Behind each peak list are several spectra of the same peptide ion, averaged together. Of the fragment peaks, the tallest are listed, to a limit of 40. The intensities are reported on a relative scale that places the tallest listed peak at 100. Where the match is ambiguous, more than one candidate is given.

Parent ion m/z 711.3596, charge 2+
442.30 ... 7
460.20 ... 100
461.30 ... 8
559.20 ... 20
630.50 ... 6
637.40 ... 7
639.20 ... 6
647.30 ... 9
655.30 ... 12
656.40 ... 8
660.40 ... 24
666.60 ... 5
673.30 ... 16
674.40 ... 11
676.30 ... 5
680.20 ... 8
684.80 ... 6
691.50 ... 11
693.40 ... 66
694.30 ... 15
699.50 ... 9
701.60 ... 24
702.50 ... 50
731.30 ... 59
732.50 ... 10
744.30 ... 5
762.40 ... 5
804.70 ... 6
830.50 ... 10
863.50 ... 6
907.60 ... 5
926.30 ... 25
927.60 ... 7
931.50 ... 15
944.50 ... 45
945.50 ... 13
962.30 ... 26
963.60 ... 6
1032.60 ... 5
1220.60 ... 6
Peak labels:
m/z 460.20: y4
m/z 731.30: y7
m/z 702.50: precursor-H2O^2
m/z 944.50: b10-H2O
m/z 962.30: b10
m/z 660.40: y6
m/z 559.20: y5
m/z 673.30: b7-H2O
m/z 931.50: y9
m/z 691.50: b7
m/z 830.50: y8
m/z 461.30: y4+i
m/z 442.30: y4-H2O
m/z 863.50: b9
m/z 1220.60: y12
m/z 762.40: b8
m/z 744.30: b8-H2O
m/z 1032.60: y10
Candidate peptides:
1. SNSTTTVATVPSEK | 99%
Calculated mass: 1420.7046 Da; Explained intensity: 61%; Bonds covered: 8 of 13; Source protein: Meiotically up-regulated gene 166 protein (mug166, O94664); Order not shown by the fragments: S1-N2, S3-T4, P11-K14

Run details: Taxon: Schizosaccharomyces pombe. Fragmentation was done with CID. Expect fragment mass errors of up to 0.5 m/z.